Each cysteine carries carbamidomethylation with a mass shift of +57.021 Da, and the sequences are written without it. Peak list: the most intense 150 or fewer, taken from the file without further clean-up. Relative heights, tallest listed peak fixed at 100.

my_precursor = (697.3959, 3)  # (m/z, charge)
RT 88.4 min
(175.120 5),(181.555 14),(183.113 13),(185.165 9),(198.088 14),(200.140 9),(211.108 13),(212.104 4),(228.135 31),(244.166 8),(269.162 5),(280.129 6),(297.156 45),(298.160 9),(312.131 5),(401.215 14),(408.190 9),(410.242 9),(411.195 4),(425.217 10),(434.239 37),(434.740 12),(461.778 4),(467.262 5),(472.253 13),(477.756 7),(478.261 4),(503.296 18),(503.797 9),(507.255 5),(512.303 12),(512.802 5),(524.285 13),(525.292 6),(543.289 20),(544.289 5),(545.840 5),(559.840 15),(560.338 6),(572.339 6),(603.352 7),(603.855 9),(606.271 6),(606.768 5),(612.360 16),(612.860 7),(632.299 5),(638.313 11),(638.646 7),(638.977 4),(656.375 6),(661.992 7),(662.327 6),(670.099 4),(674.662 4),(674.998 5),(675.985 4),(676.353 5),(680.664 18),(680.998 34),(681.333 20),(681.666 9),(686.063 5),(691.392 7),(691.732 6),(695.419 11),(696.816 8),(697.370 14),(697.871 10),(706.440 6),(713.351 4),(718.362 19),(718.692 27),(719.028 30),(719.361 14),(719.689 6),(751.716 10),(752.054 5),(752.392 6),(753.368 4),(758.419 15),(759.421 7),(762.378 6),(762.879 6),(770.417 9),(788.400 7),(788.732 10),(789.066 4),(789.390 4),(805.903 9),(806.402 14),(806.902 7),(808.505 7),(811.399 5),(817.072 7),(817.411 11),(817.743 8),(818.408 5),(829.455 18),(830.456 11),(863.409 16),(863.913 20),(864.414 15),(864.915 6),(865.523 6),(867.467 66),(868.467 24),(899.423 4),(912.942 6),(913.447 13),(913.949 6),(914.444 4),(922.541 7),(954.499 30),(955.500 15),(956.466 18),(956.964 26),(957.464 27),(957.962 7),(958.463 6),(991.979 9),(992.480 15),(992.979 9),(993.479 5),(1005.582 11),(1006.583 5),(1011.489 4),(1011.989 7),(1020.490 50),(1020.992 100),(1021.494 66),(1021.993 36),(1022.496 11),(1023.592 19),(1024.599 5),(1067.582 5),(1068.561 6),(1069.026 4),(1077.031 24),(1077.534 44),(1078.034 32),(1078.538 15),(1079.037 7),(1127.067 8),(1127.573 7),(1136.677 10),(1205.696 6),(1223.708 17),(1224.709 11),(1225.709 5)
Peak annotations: 175.12 -> y1 | 228.14 -> internal-LGG | 401.22 -> y3 | 434.24 -> y8^2 | 434.74 -> y8^2+i | 461.78 -> b9^2 | 467.26 -> internal-PNLAA | 472.25 -> y4 | 477.76 -> y9^2 | 478.26 -> y9^2+i | 503.30 -> b10-18^2 | 503.80 -> b10-18^2+i | 512.30 -> b10^2 | 512.80 -> b10^2+i | 543.29 -> y5 | 544.29 -> y5+i | 559.84 -> b11-18^2 | 560.34 -> b11-18^2+i | 603.35 -> b12-18^2 | 603.86 -> b12-17^2 | 612.36 -> b12^2 | 612.86 -> b12^2+i | 656.38 -> y6 | 691.39 -> precursor-18^3 | 691.73 -> precursor-18^3+i | 695.42 -> b6 | 770.42 -> y7 | 808.51 -> b7 | 865.52 -> b8 | 867.47 -> y8 | 868.47 -> y8+i | 922.54 -> b9 | 954.50 -> y9 | 955.50 -> y9+i | 1005.58 -> b10-18 | 1006.58 -> b10-18+i | 1023.59 -> b10 | 1024.60 -> b10+i | 1067.58 -> y10 | 1136.68 -> b11 | 1205.70 -> b12-18 | 1223.71 -> b12 | 1224.71 -> b12+i | 1225.71 -> b12+2i
Possible sequences: {"RPLLSQLGGTLSPNLAAPER": "99%"}
Mods: none
Chemical formula: C91H156N28O28
Calculated monoisotopic mass: 2089.1644 Da
Precursor error: +0.7 ppm
Explained intensity: 29%
Backbone bonds with an ion: 13 of 19
Taxon: Mus musculus
Measured neutral mass: 2089.166 Da
Residues whose order the peaks leave open: R1-Q6, P18-E19

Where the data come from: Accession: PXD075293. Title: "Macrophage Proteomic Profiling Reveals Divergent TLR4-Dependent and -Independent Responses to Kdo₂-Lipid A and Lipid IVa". Organism: Mus musculus. Immortalized mouse bone-marrow-derived macrophages were stimulated with hexa-acylated Kdo2-lipid A or tetra-acylated lipid IVa extracellularly, by transfection, or by Pam3CSK4 priming followed by transfection (non-canonical inflammasome stimulation), and profiled by label-free proteomics. These runs are a pilot comparing acyloxyacyl hydrolase (AOAH) knockout and wild-type macrophages under double stimulation with Kdo2-lipid A. Sample conditions: strain: immortalized bone-marrow-derived macrophages (iBMDM); material: cells; genotype: wild type; treatment: Pam3CSK4 priming then transfected Kdo2-lipid A (double stimulation); time: 6 h priming then 24 h transfection. The digest was prepared with trypsin. Recorded with HCD fragmentation (instrument: LTQ Orbitrap Elite).